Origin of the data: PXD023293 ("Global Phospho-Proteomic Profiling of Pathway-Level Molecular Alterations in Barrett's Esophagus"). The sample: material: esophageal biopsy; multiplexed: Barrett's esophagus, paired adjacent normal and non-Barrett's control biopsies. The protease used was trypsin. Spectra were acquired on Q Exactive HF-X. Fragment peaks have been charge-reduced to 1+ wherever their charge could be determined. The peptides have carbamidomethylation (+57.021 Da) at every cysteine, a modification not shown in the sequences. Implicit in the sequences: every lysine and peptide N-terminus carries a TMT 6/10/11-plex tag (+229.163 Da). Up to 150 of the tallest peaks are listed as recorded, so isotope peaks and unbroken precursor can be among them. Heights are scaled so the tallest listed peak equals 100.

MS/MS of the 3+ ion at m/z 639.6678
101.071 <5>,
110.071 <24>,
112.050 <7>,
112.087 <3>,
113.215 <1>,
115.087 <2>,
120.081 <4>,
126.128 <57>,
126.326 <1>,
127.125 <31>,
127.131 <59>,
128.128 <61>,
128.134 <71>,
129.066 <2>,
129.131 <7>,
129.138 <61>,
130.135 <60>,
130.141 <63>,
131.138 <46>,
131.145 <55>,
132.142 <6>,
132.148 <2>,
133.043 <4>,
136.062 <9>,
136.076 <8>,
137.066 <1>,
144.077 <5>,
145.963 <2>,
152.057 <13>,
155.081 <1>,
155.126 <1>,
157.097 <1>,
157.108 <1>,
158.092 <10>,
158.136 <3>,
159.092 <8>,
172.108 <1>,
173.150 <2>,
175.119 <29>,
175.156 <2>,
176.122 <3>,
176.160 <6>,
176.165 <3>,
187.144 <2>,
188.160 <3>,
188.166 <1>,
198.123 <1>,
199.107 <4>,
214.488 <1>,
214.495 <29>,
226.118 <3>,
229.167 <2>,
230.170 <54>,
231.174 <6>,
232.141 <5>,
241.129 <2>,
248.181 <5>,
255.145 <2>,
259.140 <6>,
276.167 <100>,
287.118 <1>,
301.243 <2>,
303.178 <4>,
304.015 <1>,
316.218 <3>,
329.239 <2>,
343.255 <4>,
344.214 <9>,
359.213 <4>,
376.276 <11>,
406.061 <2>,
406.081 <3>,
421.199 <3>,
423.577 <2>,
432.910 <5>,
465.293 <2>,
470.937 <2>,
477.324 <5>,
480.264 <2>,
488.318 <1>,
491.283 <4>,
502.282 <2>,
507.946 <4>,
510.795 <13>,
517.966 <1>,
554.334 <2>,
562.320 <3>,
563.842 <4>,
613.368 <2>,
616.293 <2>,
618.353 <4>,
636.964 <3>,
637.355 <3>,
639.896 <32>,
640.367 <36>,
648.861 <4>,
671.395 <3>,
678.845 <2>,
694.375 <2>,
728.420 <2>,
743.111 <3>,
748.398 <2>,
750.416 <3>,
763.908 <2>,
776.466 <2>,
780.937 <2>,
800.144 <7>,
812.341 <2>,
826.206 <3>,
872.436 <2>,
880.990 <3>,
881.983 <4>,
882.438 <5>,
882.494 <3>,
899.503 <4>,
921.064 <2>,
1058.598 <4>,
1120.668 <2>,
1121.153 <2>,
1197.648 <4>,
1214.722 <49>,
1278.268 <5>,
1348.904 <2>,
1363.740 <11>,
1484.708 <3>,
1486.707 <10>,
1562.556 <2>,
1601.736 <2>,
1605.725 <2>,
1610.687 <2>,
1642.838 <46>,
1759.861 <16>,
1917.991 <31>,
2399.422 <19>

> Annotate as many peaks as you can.
112.087,Imm-R-NH3
120.081,Imm-F
126.128,reporter ion
127.125,reporter ion
127.131,reporter ion
128.128,reporter ion
128.134,reporter ion
129.131,reporter ion
129.138,reporter ion
130.135,reporter ion
130.141,reporter ion
131.138,reporter ion
131.145,reporter ion
132.142,reporter ion iso1
132.148,reporter ion iso1
136.076,Imm-Y
157.108,y1-H2O
158.092,y1-NH3
159.092,Imm-W
175.119,y1
176.122,y1 iso1
230.170,intact tag
231.174,intact tag iso1
259.140,y2-NH3
276.167,y2
316.218,a1
344.214,b1
491.283,b2
562.320,b3
748.398,b4
763.908,b8 2+
812.341,y6
1363.740,b7

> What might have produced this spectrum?
NFAWKEEYDTR - 99%

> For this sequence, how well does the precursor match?
The theoretical value, m/z 639.6684, yields a relative error of -1.0 ppm.

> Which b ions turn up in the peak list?
b1, b2, b3, b4, b7 and b8.

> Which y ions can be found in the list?
y1, y2 and y6.